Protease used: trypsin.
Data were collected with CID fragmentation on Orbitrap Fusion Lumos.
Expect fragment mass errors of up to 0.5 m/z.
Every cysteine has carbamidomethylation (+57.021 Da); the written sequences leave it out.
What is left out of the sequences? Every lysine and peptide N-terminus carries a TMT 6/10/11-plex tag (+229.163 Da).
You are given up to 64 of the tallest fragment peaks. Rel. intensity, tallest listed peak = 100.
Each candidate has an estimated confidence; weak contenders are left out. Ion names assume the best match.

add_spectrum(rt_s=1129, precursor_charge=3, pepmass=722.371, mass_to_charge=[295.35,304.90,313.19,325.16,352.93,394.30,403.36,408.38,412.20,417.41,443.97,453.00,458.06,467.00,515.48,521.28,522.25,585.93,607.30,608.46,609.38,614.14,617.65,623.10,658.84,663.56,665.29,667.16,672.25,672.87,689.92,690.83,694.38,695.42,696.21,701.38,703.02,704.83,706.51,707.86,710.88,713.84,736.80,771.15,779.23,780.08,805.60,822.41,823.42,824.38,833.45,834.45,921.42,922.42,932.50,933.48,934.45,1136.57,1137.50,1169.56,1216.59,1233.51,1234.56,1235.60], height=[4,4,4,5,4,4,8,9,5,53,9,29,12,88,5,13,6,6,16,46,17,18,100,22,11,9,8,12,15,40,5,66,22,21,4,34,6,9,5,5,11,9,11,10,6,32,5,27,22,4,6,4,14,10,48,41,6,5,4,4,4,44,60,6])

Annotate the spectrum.
607.30 → y5
694.38 → y6 +S
822.41 → y7 +Q
921.42 → y8 +V
1136.57 → y10 +SQ
1233.51 → y11 +P
617.65 → y11++
667.16 → y12++ +V
521.28 → b3 +GPH
304.90 → b4++ +S
833.45 → b6 +PQ
417.41 → b6++
932.50 → b7 +V
467.00 → b7++
515.48 → b8++ +P
623.10 → b10++ +SQ
672.25 → b11++ +V
736.80 → b12++ +Q
780.08 → b13++ +S
1216.59 → y11-NH3
663.56 → b11-H2O++
608.46 → b4 or y11-H2O++
771.15 → b13-H2O++ or y14-NH3++
522.25 → b3 iso1
834.45 → b6 iso1
922.42 → y8 iso1
1137.50 → y10 iso1

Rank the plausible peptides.
1) GPHSPQVPSQVQSPM(ox)TSR	0.99

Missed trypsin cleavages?
No, none.

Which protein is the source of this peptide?
Signal-induced proliferation-associated 1-like protein 1 (SIPA1L1, O43166), residues 1075 to 1092.